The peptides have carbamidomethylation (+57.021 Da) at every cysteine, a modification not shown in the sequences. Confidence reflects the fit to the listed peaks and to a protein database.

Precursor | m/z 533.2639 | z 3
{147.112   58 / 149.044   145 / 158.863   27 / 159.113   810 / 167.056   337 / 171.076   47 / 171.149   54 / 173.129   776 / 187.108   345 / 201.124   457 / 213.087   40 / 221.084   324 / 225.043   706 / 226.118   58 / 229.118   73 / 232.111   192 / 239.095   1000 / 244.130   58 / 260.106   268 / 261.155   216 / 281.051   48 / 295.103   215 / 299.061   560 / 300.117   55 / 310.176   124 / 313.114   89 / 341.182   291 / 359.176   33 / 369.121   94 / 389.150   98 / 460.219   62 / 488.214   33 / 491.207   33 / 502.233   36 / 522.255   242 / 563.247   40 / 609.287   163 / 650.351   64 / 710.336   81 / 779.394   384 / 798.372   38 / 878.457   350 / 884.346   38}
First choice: TVVCVELSTSPDKY
Confidence: 90%
Not ruled out: -
PTMs: only the fixed ones; Molecular formula: C69H112N16O25S; Calculated mass: 1596.7705 Da; Precursor error: -0.4 ppm; Intensity explained: 27%; Bond coverage: 6 of 13; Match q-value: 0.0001; Protein's organism: Caenorhabditis elegans
Matched peaks: y2 310.18 | y4 522.26 | y5 609.29 | y6 710.34 | b2 201.12 | b4 460.22 | a2 173.13 | SPD internal 300.12 | PDK internal 341.18 | VVC internal 359.18 | CVE internal 389.15 | VCVE internal 488.21 | CVEL internal 502.23

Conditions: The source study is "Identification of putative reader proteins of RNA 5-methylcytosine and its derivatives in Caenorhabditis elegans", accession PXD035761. Sample from Caenorhabditis elegans. Whole-worm lysate pulldown with biotinylated modified RNA baits; TCEP reduction, iodoacetamide alkylation, Lys-C/trypsin digestion, C18 desalting; nano RP-LC (50 cm EASY-Spray C18, 4 h gradient) on Q Exactive, DDA top-15 HCD; MaxQuant, iBAQ. The sample: material: whole worm lysate, RNA bait pulldown; time: gravid adult; medium: NGM plates with E. coli HB101. Proteins were cut into peptides with trypsin. The instrument was Q Exactive. Charge deconvolution was applied to those fragments whose charge was readable.